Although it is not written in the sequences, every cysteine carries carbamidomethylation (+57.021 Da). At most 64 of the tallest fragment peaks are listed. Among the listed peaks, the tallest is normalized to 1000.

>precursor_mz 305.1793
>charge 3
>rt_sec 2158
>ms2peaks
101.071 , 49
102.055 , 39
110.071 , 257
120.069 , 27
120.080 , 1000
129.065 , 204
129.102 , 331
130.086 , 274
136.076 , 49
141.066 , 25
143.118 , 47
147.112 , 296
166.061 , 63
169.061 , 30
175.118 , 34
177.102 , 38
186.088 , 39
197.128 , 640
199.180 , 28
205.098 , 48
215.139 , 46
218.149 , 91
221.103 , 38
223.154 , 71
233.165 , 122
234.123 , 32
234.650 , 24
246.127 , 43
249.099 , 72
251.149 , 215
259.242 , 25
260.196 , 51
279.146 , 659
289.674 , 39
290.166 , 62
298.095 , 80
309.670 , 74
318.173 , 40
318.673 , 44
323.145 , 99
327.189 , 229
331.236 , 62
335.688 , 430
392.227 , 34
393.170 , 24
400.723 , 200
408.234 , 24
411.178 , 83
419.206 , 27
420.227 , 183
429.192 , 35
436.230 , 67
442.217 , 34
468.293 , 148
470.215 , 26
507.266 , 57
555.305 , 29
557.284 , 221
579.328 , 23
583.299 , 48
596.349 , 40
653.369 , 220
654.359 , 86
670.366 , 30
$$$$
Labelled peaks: 147.112 y1, 218.149 y2, 331.236 y3, 468.293 y4, 234.650 y4 2+, 596.349 y5, 653.369 y6, 327.189 y6 2+, 400.723 y7 2+, 583.299 b5, 129.102 y1-H2O, 130.086 y1-NH3, 579.328 y5-NH3, 290.166 y5-NH3 2+, 318.673 y6-NH3 2+, 233.165 a2, 555.305 a5, 177.102 FG-CO internal, 186.088 GQ internal, 205.098 FG internal, 223.154 HL-CO internal, 251.149 HL internal, 323.145 GQH internal, 436.230 GQHL internal, 470.215 FGQH internal, 101.071 imm. Q, 110.071 imm. H, 120.080 imm. F
Proposed sequence: LFGQHLAK
ID confidence: confident
Alternative assignments: none
Mods: none
Formula: C43H68N12O10
Precursor error: -2.3 ppm
Share of listed intensity explained: 53%
Backbone bonds with an ion: 7 of 7
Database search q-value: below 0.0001
From protein: Torsin (Tor1a, G3IGZ7)
Protein positions: 70-77
Taxon: Cricetulus griseus
Precursor neutral mass: 912.516 Da
Order not shown by the fragments: none

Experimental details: The material is from Cricetulus griseus. Sample details: strain: CHO-K1 (monoclonal antibody producing); material: cells; medium: SFM-II; treatment: temperature shift to 31 °C. Proteolysis: trypsin. Instrument: Orbitrap Eclipse; fragmentation: HCD.